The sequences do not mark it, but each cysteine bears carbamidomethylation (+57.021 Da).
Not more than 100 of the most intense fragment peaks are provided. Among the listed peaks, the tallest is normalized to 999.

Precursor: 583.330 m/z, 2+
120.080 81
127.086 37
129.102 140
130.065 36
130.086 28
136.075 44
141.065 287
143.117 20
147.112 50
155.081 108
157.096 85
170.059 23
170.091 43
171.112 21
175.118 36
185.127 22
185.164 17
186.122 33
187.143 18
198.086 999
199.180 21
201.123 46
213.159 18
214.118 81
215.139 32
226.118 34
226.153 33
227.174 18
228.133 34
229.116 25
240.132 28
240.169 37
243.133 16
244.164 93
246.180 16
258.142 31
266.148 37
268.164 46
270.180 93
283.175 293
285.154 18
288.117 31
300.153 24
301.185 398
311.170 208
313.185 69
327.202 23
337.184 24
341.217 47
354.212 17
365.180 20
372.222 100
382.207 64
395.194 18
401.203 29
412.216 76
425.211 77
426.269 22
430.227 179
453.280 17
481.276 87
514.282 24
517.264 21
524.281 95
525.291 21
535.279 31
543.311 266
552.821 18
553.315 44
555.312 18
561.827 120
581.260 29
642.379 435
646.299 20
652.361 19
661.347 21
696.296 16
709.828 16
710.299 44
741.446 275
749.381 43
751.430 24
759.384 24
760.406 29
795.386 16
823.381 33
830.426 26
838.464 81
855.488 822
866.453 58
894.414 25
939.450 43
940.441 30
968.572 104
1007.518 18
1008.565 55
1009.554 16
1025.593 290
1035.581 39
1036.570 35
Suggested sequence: [Carbamyl]-PGLNVVLEGPK (confidence 0.99)
PTMs: carbamylation on the N-terminus; Calculated mass: 1164.6503 Da; Explained intensity: 73%; Backbone bonds with an ion: 10 of 10; Protein: Probable rRNA-processing protein EBP2 (EBNA1BP2, Q99848); Protein's organism: Homo sapiens; Observed mass: 1164.645 Da; Order not fixed by the main ion series: none
Annotation: 198.086 -> b2 | 855.488 -> y8 | 642.379 -> y6 | 301.185 -> y3 | 283.175 -> a3 | 1025.593 -> y10 | 141.065 -> b1 | 741.446 -> y7 | 543.311 -> y5 | 311.170 -> b3 | 430.227 -> y4 | 129.102 -> y1-H2O | 155.081 -> internal-GP | 968.572 -> y9 | 524.281 -> b5 | 244.164 -> y2 | 214.118 -> internal-NV | 838.464 -> y8-NH3 | 425.211 -> b4 | 412.216 -> y4-H2O | 313.185 -> internal-NVV | 1008.565 -> y10-NH3 | 147.112 -> y1 | 170.091 -> a2 | 127.086 -> internal-GP-CO | 228.133 -> internal-LN | 226.153 -> y2-H2O | 186.122 -> internal-NV-CO | 215.139 -> internal-LE-CO | 130.086 -> y1-NH3 | 300.153 -> internal-LEG | 327.202 -> internal-LNV | 426.269 -> internal-LNVV | 171.112 -> internal-GL | 143.117 -> internal-GL-CO | 213.159 -> internal-VL | 285.154 -> internal-GLN | 185.164 -> internal-VL-CO | 243.133 -> internal-LE

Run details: Taxon: Homo sapiens. Enzyme: trypsin. Fragmentation: HCD.